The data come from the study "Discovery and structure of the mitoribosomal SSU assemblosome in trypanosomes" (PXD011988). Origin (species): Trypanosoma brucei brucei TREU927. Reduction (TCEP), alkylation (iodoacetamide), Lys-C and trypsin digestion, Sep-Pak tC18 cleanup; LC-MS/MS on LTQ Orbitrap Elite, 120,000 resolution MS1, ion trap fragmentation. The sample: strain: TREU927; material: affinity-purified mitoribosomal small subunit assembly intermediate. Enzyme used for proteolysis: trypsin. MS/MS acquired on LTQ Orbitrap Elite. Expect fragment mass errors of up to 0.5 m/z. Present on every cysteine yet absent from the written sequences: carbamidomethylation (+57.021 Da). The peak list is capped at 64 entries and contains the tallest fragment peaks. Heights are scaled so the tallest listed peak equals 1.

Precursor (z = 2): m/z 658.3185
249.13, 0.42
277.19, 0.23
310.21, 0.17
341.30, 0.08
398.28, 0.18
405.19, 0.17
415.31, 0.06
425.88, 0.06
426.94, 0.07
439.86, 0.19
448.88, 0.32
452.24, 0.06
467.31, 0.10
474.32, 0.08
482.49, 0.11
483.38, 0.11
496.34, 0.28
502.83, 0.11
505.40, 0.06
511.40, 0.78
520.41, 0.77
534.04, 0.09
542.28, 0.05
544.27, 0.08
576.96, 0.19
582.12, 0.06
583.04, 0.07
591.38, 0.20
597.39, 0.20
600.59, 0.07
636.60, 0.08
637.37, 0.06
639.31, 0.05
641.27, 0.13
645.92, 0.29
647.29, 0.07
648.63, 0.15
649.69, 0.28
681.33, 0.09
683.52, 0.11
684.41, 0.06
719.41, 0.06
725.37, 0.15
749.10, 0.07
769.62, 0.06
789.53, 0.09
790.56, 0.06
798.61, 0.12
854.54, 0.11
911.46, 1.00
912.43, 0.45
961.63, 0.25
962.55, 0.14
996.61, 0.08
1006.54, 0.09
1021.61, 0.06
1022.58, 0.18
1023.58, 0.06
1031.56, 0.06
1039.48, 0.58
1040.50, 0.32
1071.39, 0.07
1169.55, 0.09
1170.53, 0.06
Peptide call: YLQGEQTWYK, 0.99
Chemical formula: C62H86N14O18; Intensity explained: 60%; Bond coverage: 9 of 9; Protein: Uncharacterized protein (Tb09.160.3800, Q38F25); Position in protein: 189-198; Protein's organism: Trypanosoma brucei; Stretches of unproven order: none
Annotated peaks:
y7: 911.46
y8-H2O^2: 511.40
y8^2: 520.41
y8: 1039.48
y7 13C: 912.43
a2: 249.13
y8 13C: 1040.50
y3: 496.34
b2: 277.19
y4: 597.39
b5: 591.38
y9^2: 576.96
y8-NH3: 1022.58
y2: 310.21
b3: 405.19
y5: 725.37
y6: 854.54
b8: 1006.54
b9: 1169.55
y8-H2O: 1021.61
y8-NH3 13C: 1023.58
b9 13C: 1170.53
b6: 719.41